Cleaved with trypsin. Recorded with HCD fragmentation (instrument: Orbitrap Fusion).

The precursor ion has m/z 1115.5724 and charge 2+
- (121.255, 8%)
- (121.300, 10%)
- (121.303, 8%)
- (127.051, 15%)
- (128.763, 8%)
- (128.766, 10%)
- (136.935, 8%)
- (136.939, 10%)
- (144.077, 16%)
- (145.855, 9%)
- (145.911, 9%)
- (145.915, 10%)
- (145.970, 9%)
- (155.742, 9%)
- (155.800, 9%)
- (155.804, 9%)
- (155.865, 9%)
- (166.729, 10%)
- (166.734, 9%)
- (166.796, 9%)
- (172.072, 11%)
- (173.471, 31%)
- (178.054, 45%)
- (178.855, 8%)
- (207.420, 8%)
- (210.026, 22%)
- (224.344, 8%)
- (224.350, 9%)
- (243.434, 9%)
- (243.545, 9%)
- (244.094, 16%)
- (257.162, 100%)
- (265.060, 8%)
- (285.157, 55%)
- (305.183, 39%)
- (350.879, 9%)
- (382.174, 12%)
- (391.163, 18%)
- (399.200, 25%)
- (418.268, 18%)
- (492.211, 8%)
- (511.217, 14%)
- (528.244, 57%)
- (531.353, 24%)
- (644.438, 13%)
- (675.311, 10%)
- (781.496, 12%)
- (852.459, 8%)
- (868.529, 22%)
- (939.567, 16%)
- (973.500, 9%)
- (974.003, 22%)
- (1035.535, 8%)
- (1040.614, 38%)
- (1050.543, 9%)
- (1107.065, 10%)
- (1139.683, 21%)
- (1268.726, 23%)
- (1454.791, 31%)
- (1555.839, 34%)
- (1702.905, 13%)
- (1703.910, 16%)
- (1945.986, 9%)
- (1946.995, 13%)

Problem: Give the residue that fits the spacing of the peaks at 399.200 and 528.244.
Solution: gap=129.044; residue=glutamate (E); residue mass=129.043

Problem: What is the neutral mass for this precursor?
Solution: The value is 2229.130 Da, the product of (m/z − 1.00728) and 2.

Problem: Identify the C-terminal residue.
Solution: That is lysine (K).

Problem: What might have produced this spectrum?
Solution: [Carbamidomethyl]-NINEFTGEEVTASHILIGTK
Chance of being right: 85%

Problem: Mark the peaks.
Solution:
a1: 144.077
b1: 172.072
NE internal: 244.094
a2: 257.162
b2: 285.157
y3: 305.183
b3-NH3: 382.174
NEF internal: 391.163
b3: 399.200
y4: 418.268
NEFT internal: 492.211
b4-NH3: 511.217
b4: 528.244
y5: 531.353
y6: 644.438
b5: 675.311
y7: 781.496
y8: 868.529
y9: 939.567
y18^2: 973.500
y10: 1040.614
precursor-NH3^2: 1107.065
y11: 1139.683
y12: 1268.726
y14: 1454.791
y15: 1555.839
y16: 1702.905
y16 isotope: 1703.910
y18: 1945.986
y18 isotope: 1946.995

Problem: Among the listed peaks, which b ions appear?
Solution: b1, b2, b3, b4 and b5.

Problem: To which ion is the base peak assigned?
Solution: Peak m/z 257.162 -> a2: the first 2 residues (NI), charge 1+, minus CO.